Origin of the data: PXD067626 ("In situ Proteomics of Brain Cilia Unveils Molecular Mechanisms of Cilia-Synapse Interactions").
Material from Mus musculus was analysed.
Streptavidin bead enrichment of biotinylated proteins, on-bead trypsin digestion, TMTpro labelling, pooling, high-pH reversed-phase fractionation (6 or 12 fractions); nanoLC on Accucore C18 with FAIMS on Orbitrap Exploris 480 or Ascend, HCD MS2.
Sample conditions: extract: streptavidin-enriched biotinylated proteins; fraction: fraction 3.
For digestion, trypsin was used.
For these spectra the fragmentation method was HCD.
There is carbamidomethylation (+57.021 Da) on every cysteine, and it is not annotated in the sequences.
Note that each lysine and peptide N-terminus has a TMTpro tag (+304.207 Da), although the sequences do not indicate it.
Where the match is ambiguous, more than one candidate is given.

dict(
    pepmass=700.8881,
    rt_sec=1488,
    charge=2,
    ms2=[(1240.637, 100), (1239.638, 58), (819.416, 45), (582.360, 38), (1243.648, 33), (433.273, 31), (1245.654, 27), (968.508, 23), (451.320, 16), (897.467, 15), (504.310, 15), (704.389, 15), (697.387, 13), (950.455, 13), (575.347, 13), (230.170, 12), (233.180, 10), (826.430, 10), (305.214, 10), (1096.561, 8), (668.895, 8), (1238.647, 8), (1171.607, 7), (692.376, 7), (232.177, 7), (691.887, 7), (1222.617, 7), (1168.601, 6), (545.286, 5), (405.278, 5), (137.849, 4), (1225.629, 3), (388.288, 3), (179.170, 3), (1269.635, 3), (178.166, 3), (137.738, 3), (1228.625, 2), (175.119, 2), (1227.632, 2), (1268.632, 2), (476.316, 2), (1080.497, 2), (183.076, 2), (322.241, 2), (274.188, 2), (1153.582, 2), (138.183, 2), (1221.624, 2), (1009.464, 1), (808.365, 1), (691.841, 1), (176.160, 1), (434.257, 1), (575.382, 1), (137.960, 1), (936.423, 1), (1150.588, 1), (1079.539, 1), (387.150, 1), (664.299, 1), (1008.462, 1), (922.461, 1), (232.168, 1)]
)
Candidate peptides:
1. QAAEDMK - 99%
Mods: only the fixed ones
Molecular formula: C47[13C]14H103N11[15N]4O19S
Calculated mass: 1399.7626 Da
Explained intensity: 44%
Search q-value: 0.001
From protein: Fatty acid desaturase 3 (Fads3, Q9JJE7)
Protein positions: 124-130
Protein's organism: Mus musculus
Order not fixed by the main ion series: none
Ion assignments:
whole tag	305.214
internal AAED	387.150
a1	405.278
b1	433.273
y1	451.320
a2	476.316
b2	504.310
b3	575.347
y2	582.360
p-H2O^2	691.887
p-NH3^2	692.376
y3	697.387
b4	704.389
b5	819.416
y4	826.430
y5	897.467
a6	922.461
b6	950.455
y6	968.508